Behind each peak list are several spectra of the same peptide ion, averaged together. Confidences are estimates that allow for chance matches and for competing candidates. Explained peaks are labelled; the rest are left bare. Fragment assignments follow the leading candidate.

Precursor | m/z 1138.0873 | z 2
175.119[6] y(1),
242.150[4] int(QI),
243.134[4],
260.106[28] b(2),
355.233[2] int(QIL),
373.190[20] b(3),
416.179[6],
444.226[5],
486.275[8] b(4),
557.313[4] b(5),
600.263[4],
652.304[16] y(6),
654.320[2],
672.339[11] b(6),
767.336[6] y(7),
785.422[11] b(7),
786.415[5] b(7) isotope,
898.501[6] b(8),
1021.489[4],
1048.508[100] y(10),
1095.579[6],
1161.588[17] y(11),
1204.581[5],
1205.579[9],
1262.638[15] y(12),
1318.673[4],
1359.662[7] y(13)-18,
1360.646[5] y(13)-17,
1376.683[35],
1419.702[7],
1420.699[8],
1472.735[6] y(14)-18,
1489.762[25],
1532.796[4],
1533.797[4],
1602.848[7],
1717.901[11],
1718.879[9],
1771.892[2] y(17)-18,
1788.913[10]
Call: MQILADLLN(+0.98)TIPAIDSTAMSR
Probability: 0.99
Alternative assignments: -
PTMs: deamidation on N9
Elemental formula: C97H167N25O33S2
Order not shown by the fragments: M1-Q2, P12-I14, S16-S20

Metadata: Material from Escherichia coli was analysed. Fragmented by HCD.